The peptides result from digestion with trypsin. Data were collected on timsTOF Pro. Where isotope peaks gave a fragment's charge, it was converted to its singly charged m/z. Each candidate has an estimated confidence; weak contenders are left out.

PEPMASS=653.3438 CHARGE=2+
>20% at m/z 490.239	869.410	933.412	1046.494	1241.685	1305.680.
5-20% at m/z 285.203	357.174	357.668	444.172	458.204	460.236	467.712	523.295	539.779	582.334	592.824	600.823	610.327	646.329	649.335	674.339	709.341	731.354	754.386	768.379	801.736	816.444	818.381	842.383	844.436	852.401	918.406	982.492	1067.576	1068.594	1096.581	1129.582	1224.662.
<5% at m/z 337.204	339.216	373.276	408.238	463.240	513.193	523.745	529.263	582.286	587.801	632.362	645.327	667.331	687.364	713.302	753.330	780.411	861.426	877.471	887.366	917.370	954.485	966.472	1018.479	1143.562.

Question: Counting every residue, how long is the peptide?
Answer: Number of residues: 12.

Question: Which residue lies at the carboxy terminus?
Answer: That is lysine (K).

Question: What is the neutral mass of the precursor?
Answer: Subtract 1.00728 from the m/z and multiply the result by 2: 1304.673 Da.

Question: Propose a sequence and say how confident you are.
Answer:
- RM(+15.99)VSPSGSDLLK, probability 99%

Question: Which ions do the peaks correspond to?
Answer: y3 at 373.28, y6 at 632.36, y8 at 816.44, b4 at 490.24, b6 at 674.34, b7 at 731.35, b8 at 818.38, b9 at 933.41, b10 at 1046.49, b10(2+) at 523.75, b3-CH4SO at 339.22, b5-CH4SO at 523.30, b6-CH4SO at 610.33, b7-H2O(2+) at 357.17, b7-NH3(2+) at 357.67, b8-CH4SO at 754.39, b9-CH4SO at 869.41, b9-H2O(2+) at 458.20, b10-CH4SO at 982.49, a6 at 646.33, precursor at 1305.68, internal-PSGSD at 444.17

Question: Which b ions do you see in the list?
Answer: b4, b6, b7, b8, b9 and b10.

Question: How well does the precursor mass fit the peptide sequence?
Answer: Since the calculated m/z is 653.3452, the error works out to -2.1 ppm.

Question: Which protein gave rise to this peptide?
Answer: Cysteine-rich secretory protein 1 (Crisp1, Q03401), residues 51 to 62.

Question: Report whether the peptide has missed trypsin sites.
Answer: 1, after R1.